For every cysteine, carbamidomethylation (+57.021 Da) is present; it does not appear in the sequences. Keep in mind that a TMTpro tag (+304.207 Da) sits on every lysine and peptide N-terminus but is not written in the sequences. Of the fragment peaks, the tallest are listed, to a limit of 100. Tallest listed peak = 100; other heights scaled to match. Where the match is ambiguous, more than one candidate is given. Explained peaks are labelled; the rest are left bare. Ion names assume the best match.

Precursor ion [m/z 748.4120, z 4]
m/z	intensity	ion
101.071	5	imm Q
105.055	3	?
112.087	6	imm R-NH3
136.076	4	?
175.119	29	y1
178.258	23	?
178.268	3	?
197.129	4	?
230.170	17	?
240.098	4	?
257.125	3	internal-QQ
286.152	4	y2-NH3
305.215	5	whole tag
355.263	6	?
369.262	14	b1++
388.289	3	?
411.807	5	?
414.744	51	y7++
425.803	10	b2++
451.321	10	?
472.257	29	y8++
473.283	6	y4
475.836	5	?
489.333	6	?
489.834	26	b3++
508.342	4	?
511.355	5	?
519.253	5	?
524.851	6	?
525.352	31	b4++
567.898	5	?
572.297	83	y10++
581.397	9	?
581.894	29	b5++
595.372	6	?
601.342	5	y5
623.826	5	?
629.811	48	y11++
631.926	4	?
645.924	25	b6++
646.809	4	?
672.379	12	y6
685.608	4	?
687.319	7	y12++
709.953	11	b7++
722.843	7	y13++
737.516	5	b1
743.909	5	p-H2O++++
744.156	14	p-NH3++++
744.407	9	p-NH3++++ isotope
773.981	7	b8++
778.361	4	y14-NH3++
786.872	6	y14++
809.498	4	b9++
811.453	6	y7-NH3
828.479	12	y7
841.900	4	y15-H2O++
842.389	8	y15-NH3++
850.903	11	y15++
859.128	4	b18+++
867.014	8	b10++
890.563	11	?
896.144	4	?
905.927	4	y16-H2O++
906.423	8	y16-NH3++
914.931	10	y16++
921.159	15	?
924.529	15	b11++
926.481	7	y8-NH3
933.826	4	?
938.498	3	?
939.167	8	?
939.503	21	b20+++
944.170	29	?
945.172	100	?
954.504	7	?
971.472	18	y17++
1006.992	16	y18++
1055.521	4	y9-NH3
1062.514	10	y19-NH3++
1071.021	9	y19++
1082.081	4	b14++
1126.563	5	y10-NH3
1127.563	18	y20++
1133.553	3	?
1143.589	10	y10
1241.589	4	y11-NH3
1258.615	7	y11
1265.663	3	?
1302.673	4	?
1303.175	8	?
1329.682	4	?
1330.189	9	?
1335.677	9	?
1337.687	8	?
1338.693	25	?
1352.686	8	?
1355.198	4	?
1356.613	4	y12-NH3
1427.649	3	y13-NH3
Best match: KIQALQQQADDAEDRAQGLQR
Certainty: 99%
Chemical formula: C113[13C]14H214N36[15N]4O42; Share of listed intensity explained: 64%; Cleavages seen: 18 of 20; Protein match: Tropomyosin alpha-4 chain (Tpm4, Q6IRU2); Taxon: Mus musculus; Observed mass: 2989.619 Da; Stretches of unproven order: A12-E13, L19-Q20

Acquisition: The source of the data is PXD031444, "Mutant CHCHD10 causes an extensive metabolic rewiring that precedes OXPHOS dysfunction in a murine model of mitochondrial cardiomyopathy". Species sampled: Mus musculus. Conditions of this sample: material: heart. Peptides were produced with trypsin as the protease. Spectra from Orbitrap Fusion Lumos, fragmentation method HCD.